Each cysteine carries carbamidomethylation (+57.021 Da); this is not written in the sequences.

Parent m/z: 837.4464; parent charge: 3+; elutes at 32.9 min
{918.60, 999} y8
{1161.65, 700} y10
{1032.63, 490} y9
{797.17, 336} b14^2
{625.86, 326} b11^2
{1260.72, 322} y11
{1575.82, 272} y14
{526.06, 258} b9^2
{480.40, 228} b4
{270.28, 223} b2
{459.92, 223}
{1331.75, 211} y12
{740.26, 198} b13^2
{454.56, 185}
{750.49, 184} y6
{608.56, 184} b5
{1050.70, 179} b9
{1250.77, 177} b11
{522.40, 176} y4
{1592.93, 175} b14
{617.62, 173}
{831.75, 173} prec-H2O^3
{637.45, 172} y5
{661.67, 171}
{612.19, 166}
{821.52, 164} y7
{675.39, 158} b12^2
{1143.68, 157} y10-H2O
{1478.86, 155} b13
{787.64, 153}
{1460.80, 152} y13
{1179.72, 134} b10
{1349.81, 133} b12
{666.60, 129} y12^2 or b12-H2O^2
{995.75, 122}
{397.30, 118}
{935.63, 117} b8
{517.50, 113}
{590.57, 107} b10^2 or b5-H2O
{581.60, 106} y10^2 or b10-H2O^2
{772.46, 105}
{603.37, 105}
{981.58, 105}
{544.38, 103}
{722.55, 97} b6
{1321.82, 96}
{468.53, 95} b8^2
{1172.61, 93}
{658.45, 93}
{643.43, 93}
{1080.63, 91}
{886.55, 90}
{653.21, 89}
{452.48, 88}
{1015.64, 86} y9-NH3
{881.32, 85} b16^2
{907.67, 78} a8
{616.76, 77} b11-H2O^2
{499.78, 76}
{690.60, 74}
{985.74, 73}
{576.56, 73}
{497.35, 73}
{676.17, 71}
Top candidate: RIPLKNNVDEAVENPALDFVEK
Posterior probability: 0.99
Calculated monoisotopic mass: 2509.3177 Da; Precursor error: -0.1 ppm; Explained intensity: 73%; Cleavages seen: 15 of 21; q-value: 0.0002; Observed mass: 2509.317 Da; Order not fixed by the main ion series: R1-I2, P3-L4, N7-V8, F19-K22

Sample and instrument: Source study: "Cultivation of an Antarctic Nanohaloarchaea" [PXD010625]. Sample conditions: run type: fraction series; organism: Candidatus Nanohaloarchaeum antarcticus with Halorubrum lacusprofundi (enrichment co-culture); material: cells (whole cell protein extract); extract: SDS-PAGE gel slice, in-gel trypsin digest; fraction: gel slice 52-95 kDa. Protease for the digest: trypsin. Spectrometer: Orbitrap Fusion Lumos. Low-resolution MS/MS; allow 0.5 m/z on fragment masses.